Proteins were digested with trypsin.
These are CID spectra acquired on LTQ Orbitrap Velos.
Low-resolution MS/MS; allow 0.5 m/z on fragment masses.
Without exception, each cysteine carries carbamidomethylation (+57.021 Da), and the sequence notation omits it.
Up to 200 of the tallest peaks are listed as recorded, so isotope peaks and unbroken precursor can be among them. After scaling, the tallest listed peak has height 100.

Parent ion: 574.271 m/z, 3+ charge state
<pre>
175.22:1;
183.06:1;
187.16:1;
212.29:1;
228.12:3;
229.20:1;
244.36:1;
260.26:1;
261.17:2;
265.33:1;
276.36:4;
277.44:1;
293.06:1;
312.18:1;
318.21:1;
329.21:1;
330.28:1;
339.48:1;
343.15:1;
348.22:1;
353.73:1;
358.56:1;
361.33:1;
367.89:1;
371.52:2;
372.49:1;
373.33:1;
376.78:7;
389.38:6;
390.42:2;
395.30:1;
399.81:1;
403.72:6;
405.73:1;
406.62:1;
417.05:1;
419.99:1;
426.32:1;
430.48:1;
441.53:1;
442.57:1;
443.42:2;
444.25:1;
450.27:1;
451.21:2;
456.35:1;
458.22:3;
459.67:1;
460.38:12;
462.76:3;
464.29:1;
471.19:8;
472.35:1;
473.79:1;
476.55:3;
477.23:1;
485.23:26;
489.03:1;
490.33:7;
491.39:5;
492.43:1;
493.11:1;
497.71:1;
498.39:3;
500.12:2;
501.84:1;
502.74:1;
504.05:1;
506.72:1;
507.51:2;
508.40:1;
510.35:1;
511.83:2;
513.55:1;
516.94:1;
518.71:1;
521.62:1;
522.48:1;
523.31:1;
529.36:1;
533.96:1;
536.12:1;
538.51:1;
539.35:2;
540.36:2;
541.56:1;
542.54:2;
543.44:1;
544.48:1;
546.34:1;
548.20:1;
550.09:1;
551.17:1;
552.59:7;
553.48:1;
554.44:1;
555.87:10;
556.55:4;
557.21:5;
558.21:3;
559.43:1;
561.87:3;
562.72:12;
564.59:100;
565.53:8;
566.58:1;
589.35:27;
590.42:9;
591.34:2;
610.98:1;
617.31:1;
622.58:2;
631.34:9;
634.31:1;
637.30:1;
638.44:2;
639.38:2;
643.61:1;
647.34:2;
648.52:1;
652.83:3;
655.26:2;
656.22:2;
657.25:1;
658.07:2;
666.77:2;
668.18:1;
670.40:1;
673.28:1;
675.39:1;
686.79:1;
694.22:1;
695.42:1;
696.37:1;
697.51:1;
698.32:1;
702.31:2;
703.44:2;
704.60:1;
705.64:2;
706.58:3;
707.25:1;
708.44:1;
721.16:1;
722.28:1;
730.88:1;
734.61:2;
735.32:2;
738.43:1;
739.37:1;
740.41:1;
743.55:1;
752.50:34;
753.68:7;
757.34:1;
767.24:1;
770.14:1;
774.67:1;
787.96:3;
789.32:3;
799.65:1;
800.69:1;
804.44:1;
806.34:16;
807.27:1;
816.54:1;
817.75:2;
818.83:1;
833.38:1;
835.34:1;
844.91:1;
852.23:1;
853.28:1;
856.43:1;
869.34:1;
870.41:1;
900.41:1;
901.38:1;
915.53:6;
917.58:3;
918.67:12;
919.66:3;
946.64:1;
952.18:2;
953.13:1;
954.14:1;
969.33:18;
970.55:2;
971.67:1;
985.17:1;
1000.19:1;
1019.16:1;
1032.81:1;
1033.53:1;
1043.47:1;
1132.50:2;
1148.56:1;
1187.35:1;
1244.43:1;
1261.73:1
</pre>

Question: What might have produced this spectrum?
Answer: LGFVM[+15.9949]NQYYEAQNK (almost certain, 99%)

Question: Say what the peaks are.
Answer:
mz,ion
460.38,y4
589.35,y5
752.50,y6
376.78,y6++
915.53,y7
458.22,y7++
652.83,y10++
564.59,b5
806.34,b7
969.33,b8
485.23,b8++
1132.50,b9
631.34,b10++
787.96,b13++
443.42,y4-NH3
444.25,y4-NH3 iso1
565.53,b5 iso1
590.42,y5 iso1
753.68,y6 iso1
807.27,b7 iso1

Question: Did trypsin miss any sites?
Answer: Count: 0.

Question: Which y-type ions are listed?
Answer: y4, y5, y6, y7 and y10.

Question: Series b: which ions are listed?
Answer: b5, b7, b8, b9, b10 and b13.

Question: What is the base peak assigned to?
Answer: m/z 564.59 is due to b5, that is, the first 5 residues (LGFVM), charge 1+.